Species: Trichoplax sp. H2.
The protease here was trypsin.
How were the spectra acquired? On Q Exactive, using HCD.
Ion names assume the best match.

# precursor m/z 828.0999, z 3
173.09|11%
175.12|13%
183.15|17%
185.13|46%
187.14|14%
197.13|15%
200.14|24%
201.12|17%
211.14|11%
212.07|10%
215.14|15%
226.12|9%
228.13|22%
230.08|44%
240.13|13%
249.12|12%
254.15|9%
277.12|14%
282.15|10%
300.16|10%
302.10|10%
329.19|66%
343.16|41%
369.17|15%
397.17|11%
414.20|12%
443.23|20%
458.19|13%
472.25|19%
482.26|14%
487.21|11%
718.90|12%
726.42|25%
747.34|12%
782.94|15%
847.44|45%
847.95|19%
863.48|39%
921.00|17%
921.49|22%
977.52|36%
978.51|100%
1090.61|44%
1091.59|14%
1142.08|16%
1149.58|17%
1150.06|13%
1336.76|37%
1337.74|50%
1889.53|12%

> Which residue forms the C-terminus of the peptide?
Residue: arginine (R).

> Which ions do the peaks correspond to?
175.12 [y1]; 185.13 [b2]; 200.14 [internal NL-CO]; 228.13 [internal NL]; 230.08 [internal DN]; 249.12 [internal FE-CO]; 277.12 [internal FE]; 282.15 [b3-H2O]; 300.16 [b3]; 329.19 [y3]; 343.16 [internal IDN]; 397.17 [b4-NH3]; 414.20 [b4]; 443.23 [y4]; 458.19 [internal DNLD]; 726.42 [y7]; 782.94 [y14^2]; 847.44 [y15^2]; 863.48 [y8]; 921.00 [y16^2]; 921.49 [y16^2 isotope]; 977.52 [y9]; 978.51 [y17^2]; 1090.61 [y10]; 1149.58 [y20^2]; 1336.76 [y12]

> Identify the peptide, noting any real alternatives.
AIDNLDFEEVFVLNHGILNPGR (prob. 99%)